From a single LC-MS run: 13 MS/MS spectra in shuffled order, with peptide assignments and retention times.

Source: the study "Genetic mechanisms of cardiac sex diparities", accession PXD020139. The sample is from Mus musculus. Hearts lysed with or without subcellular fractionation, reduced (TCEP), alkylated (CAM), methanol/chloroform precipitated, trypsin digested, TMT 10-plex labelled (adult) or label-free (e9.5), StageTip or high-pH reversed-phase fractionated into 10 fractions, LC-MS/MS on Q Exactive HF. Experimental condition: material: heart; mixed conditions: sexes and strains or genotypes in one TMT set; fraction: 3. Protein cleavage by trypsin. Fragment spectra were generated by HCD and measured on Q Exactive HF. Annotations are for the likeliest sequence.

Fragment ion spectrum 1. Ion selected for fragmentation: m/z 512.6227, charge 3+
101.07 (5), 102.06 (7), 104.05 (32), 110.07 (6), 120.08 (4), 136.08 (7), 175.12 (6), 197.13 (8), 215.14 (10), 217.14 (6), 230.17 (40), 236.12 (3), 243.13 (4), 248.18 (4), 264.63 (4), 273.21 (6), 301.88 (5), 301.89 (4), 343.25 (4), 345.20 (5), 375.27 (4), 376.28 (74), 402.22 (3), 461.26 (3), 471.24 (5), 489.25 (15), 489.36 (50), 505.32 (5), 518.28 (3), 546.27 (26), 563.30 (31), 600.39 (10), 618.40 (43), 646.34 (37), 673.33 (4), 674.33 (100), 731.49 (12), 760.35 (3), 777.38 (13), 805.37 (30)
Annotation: y1 +K(tmt) at 376.28, y2 +I at 489.36, y3 +E at 618.40, y4 +L at 731.49, b1 +(tmt)-D at 345.20, b2 +G at 402.22, b3 +S at 489.25, b4 +G at 546.27, b5 +Q at 674.33, b6 +M at 805.37, y3-H2O at 600.39, b3-H2O at 471.24, a3 at 461.26, a4 at 518.28, a5 at 646.34, a6 at 777.38, int(LE-CO) at 215.14, int(LE) at 243.13, imm. Q at 101.07, imm. E at 102.06, imm. M at 104.05, cleaved tag at 230.17
Proposed peptide: (tmt)-DGSGQMLEIK(tmt)
Estimated confidence: 99%
Recorded at 90.9 min

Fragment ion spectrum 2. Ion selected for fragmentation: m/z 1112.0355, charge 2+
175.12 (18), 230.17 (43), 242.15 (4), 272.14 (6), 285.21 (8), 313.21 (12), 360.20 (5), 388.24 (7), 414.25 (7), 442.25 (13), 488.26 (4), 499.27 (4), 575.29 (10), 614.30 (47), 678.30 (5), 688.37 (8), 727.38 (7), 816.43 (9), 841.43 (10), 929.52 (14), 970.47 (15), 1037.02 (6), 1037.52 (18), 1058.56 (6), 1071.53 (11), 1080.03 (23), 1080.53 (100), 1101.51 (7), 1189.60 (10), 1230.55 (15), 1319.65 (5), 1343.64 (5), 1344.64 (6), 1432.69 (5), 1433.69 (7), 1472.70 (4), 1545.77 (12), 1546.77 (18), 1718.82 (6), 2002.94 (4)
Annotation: y1 +R at 175.12, y3 +AN at 360.20, y4 +Q at 488.26, y5 +S at 575.29, y6 +L at 688.37, y7 +Q at 816.43, y8 +I at 929.52, y9 +E at 1058.56, y10 +M at 1189.60, y12 +NE at 1432.69, y13 +L at 1545.77, b4 at 678.30, y2-NH3 at 272.14, b2-CH4SO at 442.25, b3-CH4SO at 499.27, b4-CH4SO at 614.30, b5-CH4SO at 727.38, b6-CH4SO at 841.43, b7-CH4SO at 970.47, b8-CH4SO at 1101.51, b9-CH4SO at 1230.55, b10-CH4SO at 1343.64, parent-CH4SO++ at 1080.03, cleaved tag at 230.17, b10-CH4SO iso1 at 1344.64, y12 iso1 at 1433.69, y13 iso1 at 1546.77
Proposed peptide: (tmt)-M(ox)EGDLNEMEIQLSQANR
Estimated confidence: 99%
Recorded at 108.9 min

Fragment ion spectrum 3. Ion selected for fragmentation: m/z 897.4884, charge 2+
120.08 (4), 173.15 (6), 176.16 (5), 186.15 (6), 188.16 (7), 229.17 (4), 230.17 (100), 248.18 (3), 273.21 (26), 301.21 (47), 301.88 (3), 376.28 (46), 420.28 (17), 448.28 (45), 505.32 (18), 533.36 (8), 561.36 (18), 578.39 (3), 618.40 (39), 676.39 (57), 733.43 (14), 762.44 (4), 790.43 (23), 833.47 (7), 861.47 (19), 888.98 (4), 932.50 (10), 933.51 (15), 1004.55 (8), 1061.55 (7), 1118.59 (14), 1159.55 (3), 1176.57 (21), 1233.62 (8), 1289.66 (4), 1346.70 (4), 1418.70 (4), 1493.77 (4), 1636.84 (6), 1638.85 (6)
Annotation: y1 +K(tmt) at 376.28, y2 +E at 505.32, y3 +L at 618.40, y4 +D at 733.43, y6 +AE at 933.51, y7 +A at 1004.55, y8 +N at 1118.59, y9 +D at 1233.62, y10 +L at 1346.70, y11 +F at 1493.77, b1 +(tmt)-A at 301.21, b2 +F at 448.28, b3 +L at 561.36, b4 +D at 676.39, b5 +N at 790.43, b6 +A at 861.47, b7 +A at 932.50, b8 +E at 1061.55, b9 +D at 1176.57, b10 +L at 1289.66, b11 +E at 1418.70, b9-NH3 at 1159.55, a1 at 273.21, a2 at 420.28, a3 at 533.36, a5 at 762.44, a6 at 833.47, parent-NH3++ at 888.98, imm. F at 120.08, cleaved tag at 230.17
Proposed peptide: (tmt)-AFLDNAAEDLEK(tmt)
Estimated confidence: 99%
Recorded at 113.3 min

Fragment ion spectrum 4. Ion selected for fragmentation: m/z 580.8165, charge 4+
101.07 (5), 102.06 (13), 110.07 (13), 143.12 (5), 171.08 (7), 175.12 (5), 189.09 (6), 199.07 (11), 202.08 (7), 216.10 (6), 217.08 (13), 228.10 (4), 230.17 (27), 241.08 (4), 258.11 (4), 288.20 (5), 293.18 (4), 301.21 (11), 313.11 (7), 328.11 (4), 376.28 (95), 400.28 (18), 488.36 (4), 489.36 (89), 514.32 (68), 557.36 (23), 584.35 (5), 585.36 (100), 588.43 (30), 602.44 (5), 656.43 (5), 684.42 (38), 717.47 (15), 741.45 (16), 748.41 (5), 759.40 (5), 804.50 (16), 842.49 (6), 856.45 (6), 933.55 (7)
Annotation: y1 +K(tmt) at 376.28, y2 +I at 489.36, y3 +V at 588.43, y4 +E at 717.47, y5 +S at 804.50, y6 +E at 933.55, b1 +(tmt)-A at 301.21, b2 +V at 400.28, b3 +N at 514.32, b4 +A at 585.36, b5 +V at 684.42, b6 +G at 741.45, b7 +T at 842.49, a4 at 557.36, a5 at 656.43, int(TS-H2O) at 171.08, int(TS) at 189.09, int(SE-H2O) at 199.07, int(NS) at 202.08, int(SQ) at 216.10, int(SE) at 217.08, int(QE) at 258.11, imm. Q at 101.07, imm. E at 102.06, cleaved tag at 230.17
Proposed peptide: (tmt)-AVNAVGTSENSQESEVIK(tmt)
Estimated confidence: 99%
Recorded at 82.1 min

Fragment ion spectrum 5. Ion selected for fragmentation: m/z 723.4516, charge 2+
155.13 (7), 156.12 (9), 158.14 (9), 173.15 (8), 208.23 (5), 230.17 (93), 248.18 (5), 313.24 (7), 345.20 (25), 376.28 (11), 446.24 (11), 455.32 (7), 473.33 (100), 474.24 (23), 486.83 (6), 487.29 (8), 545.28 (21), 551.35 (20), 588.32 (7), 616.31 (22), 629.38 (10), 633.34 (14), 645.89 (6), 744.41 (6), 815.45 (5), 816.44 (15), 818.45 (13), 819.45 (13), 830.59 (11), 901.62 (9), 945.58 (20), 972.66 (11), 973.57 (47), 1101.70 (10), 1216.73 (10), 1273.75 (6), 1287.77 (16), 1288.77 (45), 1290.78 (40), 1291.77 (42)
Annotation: y1 +K(tmt) at 376.28, y2 +P at 473.33, y3 +K(tmt) at 830.59, y4 +A at 901.62, y5 +A at 972.66, y5++ at 486.83, y6 +E at 1101.70, y6++ at 551.35, b1 +(tmt)-D at 345.20, b2 +E at 474.24, b3 +A at 545.28, b4 +A at 616.31, b5 +K(tmt) at 973.57, b5++ at 487.29, y2-H2O at 455.32, a2 at 446.24, a4 at 588.32, a5 at 945.58, int(EAAK(tmt)) at 629.38, cleaved tag at 230.17
Proposed peptide: (tmt)-DEAAK(tmt)PK(tmt)
Estimated confidence: 99%
Recorded at 40.7 min

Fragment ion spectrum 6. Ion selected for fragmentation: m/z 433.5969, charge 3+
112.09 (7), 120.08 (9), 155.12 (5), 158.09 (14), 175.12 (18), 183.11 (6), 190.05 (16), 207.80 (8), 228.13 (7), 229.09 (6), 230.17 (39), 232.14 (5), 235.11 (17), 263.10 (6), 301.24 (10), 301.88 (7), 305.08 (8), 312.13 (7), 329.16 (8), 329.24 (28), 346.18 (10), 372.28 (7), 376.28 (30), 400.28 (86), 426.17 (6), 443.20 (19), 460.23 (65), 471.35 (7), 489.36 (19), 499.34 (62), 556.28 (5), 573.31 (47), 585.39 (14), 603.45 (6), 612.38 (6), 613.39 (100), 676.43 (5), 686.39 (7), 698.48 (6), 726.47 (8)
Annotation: y1 +R at 175.12, y2 +G at 232.14, y3 +N at 346.18, y4 +N at 460.23, y5 +L at 573.31, y6 +I at 686.39, b1 +(tmt)-V at 329.24, b2 +A at 400.28, b3 +V at 499.34, b4 +N at 613.39, b5 +I at 726.47, y1-NH3 at 158.09, y3-NH3 at 329.16, y4-NH3 at 443.20, y5-NH3 at 556.28, a1 at 301.24, a2 at 372.28, a3 at 471.35, a4 at 585.39, a5 at 698.48, int(NI) at 228.13, int(NN) at 229.09, imm. R-NH3 at 112.09, cleaved tag at 230.17
Proposed peptide: (tmt)-VAVNILNNGR
Estimated confidence: 99%
Recorded at 88.7 min

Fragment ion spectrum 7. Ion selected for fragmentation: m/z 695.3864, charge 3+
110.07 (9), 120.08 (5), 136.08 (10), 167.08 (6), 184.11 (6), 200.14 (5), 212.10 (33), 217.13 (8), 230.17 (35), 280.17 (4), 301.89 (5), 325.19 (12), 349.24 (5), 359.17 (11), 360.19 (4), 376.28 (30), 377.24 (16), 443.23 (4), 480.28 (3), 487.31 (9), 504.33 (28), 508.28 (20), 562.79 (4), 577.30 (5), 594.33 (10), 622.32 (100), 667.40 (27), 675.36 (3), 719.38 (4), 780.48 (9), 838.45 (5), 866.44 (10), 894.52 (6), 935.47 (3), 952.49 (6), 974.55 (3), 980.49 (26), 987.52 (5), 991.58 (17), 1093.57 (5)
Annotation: y1 +K(tmt) at 376.28, y2 +Q at 504.33, y3 +Y at 667.40, y4 +L at 780.48, y5 +N at 894.52, y6 +P at 991.58, b1 +(tmt)-F at 377.24, b2 +M at 508.28, b3 +N at 622.32, b4 +P at 719.38, b5 +F at 866.44, b6 +N at 980.49, b7 +L at 1093.57, y2-NH3 at 487.31, y6-NH3 at 974.55, a1 at 349.24, a2 at 480.28, a3 at 594.33, a5 at 838.45, a6 at 952.49, int(NP-CO) at 184.11, int(NP) at 212.10, int(NLP) at 325.19, int(NPF) at 359.17, imm. F at 120.08, imm. Y at 136.08, cleaved tag at 230.17
Proposed peptide: (tmt)-FMNPFNLPNLYQK(tmt)
Estimated confidence: 99%
Recorded at 129.9 min

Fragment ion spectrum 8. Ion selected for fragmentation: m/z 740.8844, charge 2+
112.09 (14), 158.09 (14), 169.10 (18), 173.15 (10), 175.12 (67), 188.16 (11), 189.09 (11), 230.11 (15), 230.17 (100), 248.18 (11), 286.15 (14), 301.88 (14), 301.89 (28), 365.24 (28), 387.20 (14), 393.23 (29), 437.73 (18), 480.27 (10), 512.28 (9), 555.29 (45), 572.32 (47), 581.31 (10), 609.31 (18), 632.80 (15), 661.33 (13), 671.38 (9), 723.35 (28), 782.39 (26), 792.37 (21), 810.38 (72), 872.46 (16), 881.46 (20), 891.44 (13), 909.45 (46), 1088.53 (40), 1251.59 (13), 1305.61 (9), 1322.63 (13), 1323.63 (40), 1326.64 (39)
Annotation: y1 +R at 175.12, y5 at 572.32, y6 +V at 671.38, y8 +NS at 872.46, y10 +SE at 1088.53, b1 +(tmt)-Y at 393.23, b2 +S at 480.27, b3 +E at 609.31, b4 +N at 723.35, b5 +S at 810.38, b6 +V at 909.45, y1-NH3 at 158.09, y2-NH3 at 286.15, y3-NH3 at 387.20, y5-NH3 at 555.29, b5-H2O at 792.37, b6-H2O at 891.44, a1 at 365.24, a3 at 581.31, a5 at 782.39, a6 at 881.46, int(PA) at 169.10, int(TQ) at 230.11, imm. R-NH3 at 112.09, cleaved tag at 230.17
Proposed peptide: (tmt)-YSENSVPATQR
Estimated confidence: 99%
Recorded at 46.9 min

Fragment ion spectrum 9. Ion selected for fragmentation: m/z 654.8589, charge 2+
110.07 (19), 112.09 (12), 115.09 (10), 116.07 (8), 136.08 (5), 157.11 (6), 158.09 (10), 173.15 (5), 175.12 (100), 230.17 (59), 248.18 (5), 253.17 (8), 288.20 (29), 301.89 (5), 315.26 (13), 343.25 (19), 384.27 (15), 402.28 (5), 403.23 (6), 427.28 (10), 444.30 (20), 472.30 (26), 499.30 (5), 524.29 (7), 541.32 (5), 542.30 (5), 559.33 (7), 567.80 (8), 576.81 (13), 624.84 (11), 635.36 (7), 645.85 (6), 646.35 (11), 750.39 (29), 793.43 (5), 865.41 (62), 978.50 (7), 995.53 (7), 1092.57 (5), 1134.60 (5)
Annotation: y1 +R at 175.12, y3 +LR at 444.30, y4 +D at 559.33, b1 +(tmt)-L at 343.25, b2 +E at 472.30, b3 +Y at 635.36, b4 +D at 750.39, b5 +D at 865.41, b6 +L at 978.50, b7 +R at 1134.60, b7++ at 567.80, y1-H2O at 157.11, y1-NH3 at 158.09, y3-NH3 at 427.28, y4-H2O at 541.32, y4-NH3 at 542.30, a1 at 315.26, parent-H2O++ at 645.85, parent-NH3++ at 646.35, imm. R-NH3 at 112.09, imm. Y at 136.08, cleaved tag at 230.17
Proposed peptide: (tmt)-LEYDDLRR
Estimated confidence: 99%
Recorded at 62.7 min

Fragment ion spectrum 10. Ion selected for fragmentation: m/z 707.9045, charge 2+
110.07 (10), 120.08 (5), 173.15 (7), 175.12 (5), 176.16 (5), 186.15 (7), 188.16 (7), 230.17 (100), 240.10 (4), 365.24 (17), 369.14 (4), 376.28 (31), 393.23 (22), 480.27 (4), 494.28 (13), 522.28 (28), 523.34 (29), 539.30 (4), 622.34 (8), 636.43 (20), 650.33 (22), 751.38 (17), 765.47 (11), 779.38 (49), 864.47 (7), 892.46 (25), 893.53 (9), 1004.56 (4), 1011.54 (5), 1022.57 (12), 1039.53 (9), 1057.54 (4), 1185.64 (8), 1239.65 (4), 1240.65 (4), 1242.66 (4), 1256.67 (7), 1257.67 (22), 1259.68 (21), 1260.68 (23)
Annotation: y1 +K(tmt) at 376.28, y2 +F at 523.34, y3 +L at 636.43, y4 +E at 765.47, y5 +Q at 893.53, y6 +E at 1022.57, b1 +(tmt)-Y at 393.23, b2 +E at 522.28, b3 +Q at 650.33, b4 +E at 779.38, b5 +L at 892.46, b6 +F at 1039.53, y6-H2O at 1004.56, a1 at 365.24, a2 at 494.28, a3 at 622.34, a4 at 751.38, a5 at 864.47, a6 at 1011.54, imm. F at 120.08, cleaved tag at 230.17
Proposed peptide: (tmt)-YEQELFK(tmt)
Estimated confidence: 99%
Recorded at 97.0 min

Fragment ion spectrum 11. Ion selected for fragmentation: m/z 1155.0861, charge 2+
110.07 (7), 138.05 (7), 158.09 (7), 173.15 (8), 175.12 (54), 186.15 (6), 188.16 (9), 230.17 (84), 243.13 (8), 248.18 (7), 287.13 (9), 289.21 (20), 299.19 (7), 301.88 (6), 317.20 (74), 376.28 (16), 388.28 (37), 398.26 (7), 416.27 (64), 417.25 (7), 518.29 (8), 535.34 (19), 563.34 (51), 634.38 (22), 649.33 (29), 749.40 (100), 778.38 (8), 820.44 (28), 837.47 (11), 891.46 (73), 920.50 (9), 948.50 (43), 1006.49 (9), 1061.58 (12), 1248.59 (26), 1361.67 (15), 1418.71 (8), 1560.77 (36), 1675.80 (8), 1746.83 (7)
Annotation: y1 +R at 175.12, y3 +LE at 417.25, y4 +T at 518.29, y5 +M at 649.33, y6 +E at 778.38, y7 +I at 891.46, y8 +D at 1006.49, y11 +GNA at 1248.59, y12 +L at 1361.67, y14 +AQ at 1560.77, y15 +D at 1675.80, y16 +A at 1746.83, b1 +(tmt)-S at 317.20, b2 +V at 416.27, b3 +F at 563.34, b4 +A at 634.38, b5 +D at 749.40, b6 +A at 820.44, b7 +Q at 948.50, b8 +L at 1061.58, b12 at 1418.71, y1-NH3 at 158.09, y2-NH3 at 287.13, b2-H2O at 398.26, a1 at 289.21, a2 at 388.28, a3 at 535.34, a7 at 920.50, int(IE) at 243.13, cleaved tag at 230.17
Proposed peptide: (tmt)-SVFADAQLGNADIEMTLER
Estimated confidence: 99%
Recorded at 121.9 min

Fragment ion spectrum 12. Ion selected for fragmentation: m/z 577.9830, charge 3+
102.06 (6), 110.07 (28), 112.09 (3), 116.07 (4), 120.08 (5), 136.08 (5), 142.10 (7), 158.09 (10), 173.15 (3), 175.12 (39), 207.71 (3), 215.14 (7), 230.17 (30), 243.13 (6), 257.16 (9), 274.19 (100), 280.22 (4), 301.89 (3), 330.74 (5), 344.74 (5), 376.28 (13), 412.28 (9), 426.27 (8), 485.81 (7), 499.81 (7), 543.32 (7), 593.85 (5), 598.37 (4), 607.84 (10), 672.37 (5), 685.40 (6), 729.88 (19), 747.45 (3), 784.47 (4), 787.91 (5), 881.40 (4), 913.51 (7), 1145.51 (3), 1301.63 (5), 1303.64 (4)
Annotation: y1 +R at 175.12, y2 +V at 274.19, y7 at 881.40, y9 +TY at 1145.51, b2++ +(tmt)-K(tmt)T at 344.74, b3++ +Y at 426.27, b4++ +F at 499.81, b5++ +S at 543.32, b6++ +E at 607.84, b7++ +E at 672.37, b8++ +D at 729.88, y1-NH3 at 158.09, y2-NH3 at 257.16, imm. E at 102.06, imm. R-NH3 at 112.09, imm. F at 120.08, imm. Y at 136.08, cleaved tag at 230.17
Proposed peptide: (tmt)-K(tmt)TYFSEEDVR
Estimated confidence: 99%
Recorded at 65.9 min

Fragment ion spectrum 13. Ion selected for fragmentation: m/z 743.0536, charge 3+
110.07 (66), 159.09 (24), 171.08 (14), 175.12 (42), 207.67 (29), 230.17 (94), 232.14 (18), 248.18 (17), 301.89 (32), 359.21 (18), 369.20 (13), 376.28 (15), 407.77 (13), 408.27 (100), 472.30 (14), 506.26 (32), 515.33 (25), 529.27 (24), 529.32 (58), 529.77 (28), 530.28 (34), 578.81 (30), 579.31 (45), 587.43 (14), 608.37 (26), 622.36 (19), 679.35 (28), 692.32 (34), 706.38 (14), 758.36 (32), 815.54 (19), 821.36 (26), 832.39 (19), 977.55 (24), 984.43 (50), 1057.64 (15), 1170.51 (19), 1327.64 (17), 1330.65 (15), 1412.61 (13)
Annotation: y1 +R at 175.12, y2 +G at 232.14, y3 +H at 369.20, y4 +H at 506.26, y6 +GE at 692.32, y7 +E at 821.36, y8 +Y at 984.43, y9 +W at 1170.51, y11 +QN at 1412.61, b1 +(tmt)-K(tmt) at 587.43, b3 +ID at 815.54, b3++ at 408.27, b4++ +Q at 472.30, b5 +N at 1057.64, b5++ at 529.32, b6++ +W at 622.36, imm. H at 110.07, imm. W at 159.09, cleaved tag at 230.17
Proposed peptide: (tmt)-K(tmt)IDQNWYEGEHHGR
Estimated confidence: 99%
Recorded at 49.8 min